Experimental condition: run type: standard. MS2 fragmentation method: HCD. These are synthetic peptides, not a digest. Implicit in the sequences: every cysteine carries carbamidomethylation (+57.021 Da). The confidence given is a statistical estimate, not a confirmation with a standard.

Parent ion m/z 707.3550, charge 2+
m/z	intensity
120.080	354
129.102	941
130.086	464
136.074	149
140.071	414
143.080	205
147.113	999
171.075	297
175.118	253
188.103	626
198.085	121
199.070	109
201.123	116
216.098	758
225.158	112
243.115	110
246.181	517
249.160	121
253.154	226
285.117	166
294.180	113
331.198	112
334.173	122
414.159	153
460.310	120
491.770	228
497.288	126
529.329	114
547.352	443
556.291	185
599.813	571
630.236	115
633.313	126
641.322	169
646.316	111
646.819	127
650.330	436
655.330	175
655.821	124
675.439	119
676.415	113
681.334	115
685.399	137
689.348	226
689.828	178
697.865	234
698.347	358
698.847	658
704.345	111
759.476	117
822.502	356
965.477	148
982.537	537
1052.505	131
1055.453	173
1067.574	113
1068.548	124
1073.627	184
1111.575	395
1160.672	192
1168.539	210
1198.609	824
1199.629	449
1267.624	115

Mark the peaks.
147.113,y1 +K
246.181,y2 +V
460.310,y4 +TL
547.352,y5 +S
675.439,y6 +K
822.502,y7 +F
982.537,y8 +C
491.770,y8 2+
1111.575,y9 +E
556.291,y9 2+
1198.609,y10 +S
599.813,y10 2+
650.330,y11 2+ +T
216.098,b2 +NT
1055.453,b9
1168.539,b10 +L
1267.624,b11 +V
129.102,y1-H2O
130.086,y1-NH3
529.329,y5-H2O
641.322,y11-H2O 2+
198.085,b2-H2O
199.070,b2-NH3
285.117,b3-H2O
414.159,b4-H2O
188.103,a2
698.347,parent-H2O 2+
698.847,parent-NH3 2+
120.080,immonium F

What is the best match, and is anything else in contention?
NTSECFKSTLVK - 99%

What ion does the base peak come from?
Peak at m/z 147.113, assigned y1: the last residue (K), charge 1+.

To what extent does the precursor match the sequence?
The error is -1.1 ppm relative to the theoretical m/z of 707.3558.